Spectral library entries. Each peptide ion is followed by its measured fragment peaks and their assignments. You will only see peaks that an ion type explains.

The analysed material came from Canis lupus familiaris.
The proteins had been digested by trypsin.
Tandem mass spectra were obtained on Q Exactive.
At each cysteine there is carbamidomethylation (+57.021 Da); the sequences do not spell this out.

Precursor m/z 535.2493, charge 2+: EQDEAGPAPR
923.431 <5>(y9-17) 812.391 <53>(y8) 697.364 <24>(y7) 679.357 <7>(y7-18) 568.322 <63>(y6) 555.205 <2>(b5-18)
497.283 <100>(y5) 484.168 <8>(b4-18) 461.724 <3>(y9-18(2+)) 440.262 <41>(y4) 373.137 <3>(b3) 355.164 <2>(internal EAGP)
355.125 <36>(b3-18) 343.209 <5>(y3) 316.113 <14>(internal DEA) 272.172 <24>(y2) 258.109 <6>(b2) 255.145 <10>(y2-17)
245.077 <39>(internal DE) 241.081 <4>(b2-17) 240.098 <40>(b2-18) 217.082 <5>(internal DE-28) 201.087 <3>(internal EA) 183.076 <2>(internal EA-18)
175.118 <7>(y1) 173.092 <2>(internal EA-28) 155.081 <2>(internal GP) 129.066 <29>(internal AG)
Chance of being right: 0.99

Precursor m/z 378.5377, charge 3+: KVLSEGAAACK
685.393 <6>(b7) 614.351 <26>(b6) 596.344 <6>(b6-18) 577.276 <20>(y6) 557.326 <6>(b5) 520.256 <6>(y5)
449.218 <100>(y4) 428.288 <10>(b4) 410.277 <17>(b4-18) 387.188 <3>(internal LSEG) 341.254 <6>(b3) 323.244 <4>(b3-18)
307.144 <57>(y2) 303.115 <9>(internal AAC) 290.116 <4>(y2-17) 289.133 <6>(y2-18) 232.075 <10>(internal AC) 217.082 <6>(internal SE)
204.081 <5>(internal AC-28) 200.103 <5>(internal GAA) 199.071 <13>(internal SE-18) 147.113 <29>(y1) 143.081 <11>(internal AA) 133.042 <16>(imm(C(cam)))
130.086 <6>(y1-17) 129.103 <42>(y1-18) 129.066 <4>(internal GA) 115.086 <6>(internal AA-28)
Chance of being right: 0.99